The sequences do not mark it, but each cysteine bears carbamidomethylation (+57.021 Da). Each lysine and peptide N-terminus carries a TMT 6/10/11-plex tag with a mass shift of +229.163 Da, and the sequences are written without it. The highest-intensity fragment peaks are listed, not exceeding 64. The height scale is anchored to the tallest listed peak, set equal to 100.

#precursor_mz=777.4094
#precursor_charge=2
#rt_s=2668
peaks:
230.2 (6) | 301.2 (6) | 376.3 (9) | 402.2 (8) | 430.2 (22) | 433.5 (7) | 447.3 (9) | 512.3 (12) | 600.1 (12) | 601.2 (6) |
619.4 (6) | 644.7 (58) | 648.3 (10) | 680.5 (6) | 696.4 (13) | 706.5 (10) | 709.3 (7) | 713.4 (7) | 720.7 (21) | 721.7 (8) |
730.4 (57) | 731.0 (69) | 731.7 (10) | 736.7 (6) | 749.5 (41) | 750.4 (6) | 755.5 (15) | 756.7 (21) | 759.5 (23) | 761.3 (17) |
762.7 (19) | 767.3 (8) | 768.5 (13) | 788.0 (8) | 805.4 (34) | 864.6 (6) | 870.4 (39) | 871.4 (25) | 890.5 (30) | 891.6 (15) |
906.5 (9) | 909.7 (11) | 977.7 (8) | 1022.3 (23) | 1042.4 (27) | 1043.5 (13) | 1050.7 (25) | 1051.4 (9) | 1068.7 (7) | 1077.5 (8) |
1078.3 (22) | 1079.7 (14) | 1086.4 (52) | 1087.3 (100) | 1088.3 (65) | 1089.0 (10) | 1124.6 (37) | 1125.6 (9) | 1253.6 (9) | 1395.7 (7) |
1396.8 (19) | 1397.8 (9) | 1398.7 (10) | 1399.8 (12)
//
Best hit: AEPYDTSQGK
Estimated confidence: 0.90
Other candidates: -
PTMs: only the fixed ones
Chemical formula: C62[13C]8H110N14[15N]2O23
Precursor mass error: -6.2 ppm
Explained intensity: 19%
Bond coverage: 7 of 9
Source protein: Serine/threonine-protein kinase tousled-like 2 (Tlk2, O55047)
Position in protein: 67-76
Observed mass: 1552.804 Da
Order not shown by the fragments: P3-Y4, S7-Q8
Peak annotations: y(1) (376.3), y(2) (433.5), y(4) (648.3), y(5) (749.5), y(6) (864.6), y(8) (1124.6), y(9) (1253.6), b(1) (301.2), b(2) (430.2), b(5) (805.4), b(6) (906.5), a(2) (402.2), p-18(2+) (768.5), y(5) iso1 (750.4), y(8) iso1 (1125.6)

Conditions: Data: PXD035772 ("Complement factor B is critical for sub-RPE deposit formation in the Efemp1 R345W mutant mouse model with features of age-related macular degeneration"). Sample source (organism): Mus musculus. Digestion enzyme: trypsin. The peptide ions were fragmented by CID; the mass spectrometer was Orbitrap Fusion Lumos. Low-resolution MS/MS; allow 0.5 m/z on fragment masses.